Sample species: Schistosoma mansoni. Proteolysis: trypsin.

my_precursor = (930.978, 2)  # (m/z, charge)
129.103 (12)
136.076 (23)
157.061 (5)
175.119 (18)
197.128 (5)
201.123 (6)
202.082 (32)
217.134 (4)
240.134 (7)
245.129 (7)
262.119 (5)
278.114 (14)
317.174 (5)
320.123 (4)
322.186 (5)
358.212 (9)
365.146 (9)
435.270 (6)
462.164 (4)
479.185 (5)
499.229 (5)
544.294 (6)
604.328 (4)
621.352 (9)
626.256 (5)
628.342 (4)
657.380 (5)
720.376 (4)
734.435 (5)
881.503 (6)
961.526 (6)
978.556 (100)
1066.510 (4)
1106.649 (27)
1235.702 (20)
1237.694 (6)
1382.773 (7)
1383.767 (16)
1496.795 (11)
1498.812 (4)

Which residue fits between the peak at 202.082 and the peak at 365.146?
Observed 163.064, residue mass 163.063, matched to tyrosine (Y).

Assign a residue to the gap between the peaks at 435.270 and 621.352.
The spacing of 186.082 matches tryptophan (W), whose residue mass is 186.079.

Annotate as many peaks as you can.
ion	m/z
y1 +R	175.119
y2 +F	322.186
y3 +L	435.270
y4 +W	621.352
y5 +L	734.435
y6 +F	881.503
y7 +P	978.556
y8 +K	1106.649
y9 +E	1235.702
y10 +F	1382.773
y11 +N	1496.795
b2 +SN	202.082
b3 +Y	365.146
b4 +N	479.185
b5 +F	626.256
y4-NH3	604.328
y7-NH3	961.526
b4-NH3	462.164
PF-CO internal	217.134
PF internal	245.129
NF internal	262.119
NY internal	278.114
PFL internal	358.212
PFLW internal	544.294
PFLWL internal	657.380
Imm-Y	136.076

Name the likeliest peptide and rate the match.
1) SNYNFEKPFLWLFR	secure, 99%

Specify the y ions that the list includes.
y1, y2, y3, y4, y5, y6, y7, y8, y9, y10 and y11.